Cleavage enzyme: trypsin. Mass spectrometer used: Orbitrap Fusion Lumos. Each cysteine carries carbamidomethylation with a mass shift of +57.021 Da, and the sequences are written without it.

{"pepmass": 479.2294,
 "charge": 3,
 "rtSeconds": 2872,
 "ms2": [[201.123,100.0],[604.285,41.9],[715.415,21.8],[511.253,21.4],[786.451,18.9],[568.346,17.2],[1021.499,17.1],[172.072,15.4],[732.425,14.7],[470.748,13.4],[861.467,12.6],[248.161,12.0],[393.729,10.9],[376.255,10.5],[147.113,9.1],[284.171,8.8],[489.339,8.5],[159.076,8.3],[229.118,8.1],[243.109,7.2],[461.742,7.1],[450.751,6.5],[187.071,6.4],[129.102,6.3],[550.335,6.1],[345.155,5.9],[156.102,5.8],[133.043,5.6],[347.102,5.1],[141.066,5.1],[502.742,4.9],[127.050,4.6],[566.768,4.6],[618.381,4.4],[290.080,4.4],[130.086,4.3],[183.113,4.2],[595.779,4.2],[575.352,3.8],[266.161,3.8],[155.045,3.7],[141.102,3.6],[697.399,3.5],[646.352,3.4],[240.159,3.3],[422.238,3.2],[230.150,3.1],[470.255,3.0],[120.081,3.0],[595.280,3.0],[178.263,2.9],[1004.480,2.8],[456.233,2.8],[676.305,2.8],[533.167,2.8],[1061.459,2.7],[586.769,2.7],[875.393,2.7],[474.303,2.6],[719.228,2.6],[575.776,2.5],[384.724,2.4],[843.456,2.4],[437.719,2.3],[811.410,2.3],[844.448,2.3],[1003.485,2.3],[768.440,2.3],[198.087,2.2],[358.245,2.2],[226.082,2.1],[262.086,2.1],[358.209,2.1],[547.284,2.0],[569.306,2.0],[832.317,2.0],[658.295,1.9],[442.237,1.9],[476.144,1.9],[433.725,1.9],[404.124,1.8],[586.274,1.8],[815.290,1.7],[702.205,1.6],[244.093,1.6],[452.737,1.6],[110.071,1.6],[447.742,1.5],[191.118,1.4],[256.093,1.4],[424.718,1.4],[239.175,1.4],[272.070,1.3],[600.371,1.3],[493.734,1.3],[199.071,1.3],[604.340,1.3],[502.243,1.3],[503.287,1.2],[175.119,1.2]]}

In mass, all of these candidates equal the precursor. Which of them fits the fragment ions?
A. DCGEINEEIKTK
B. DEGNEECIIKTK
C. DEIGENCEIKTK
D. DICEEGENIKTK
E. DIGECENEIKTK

The answer is E.

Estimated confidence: 99%
Peak annotations:
129.102  y1-H2O
130.086  y1-NH3
133.043  immonium C(cam)
147.113  y1
159.076  int. GE-CO
187.071  int. GE
201.123  a2
226.082  int. EN-H2O
229.118  b2
230.150  y2-H2O
244.093  int. EN
248.161  y2
262.086  int. EC-CO
272.070  int. EC-H2O
290.080  int. EC
347.102  int. GEC
358.245  y3-H2O
376.255  y3
404.124  int. CEN
476.144  int. GECE
489.339  y4
502.243  y8-H2O^2+
502.742  y8-NH3^2+
511.253  y8^2+
533.167  int. ECEN
566.768  y9-H2O^2+
575.776  y9^2+
595.280  y10-H2O^2+
595.779  y10-H2O^2+ iso1
600.371  y5-H2O
604.285  y10^2+
618.381  y5
732.425  y6
843.456  y7-H2O
844.448  y7-NH3
861.467  y7
1003.485  y8-H2O
1004.480  y8-NH3
1021.499  y8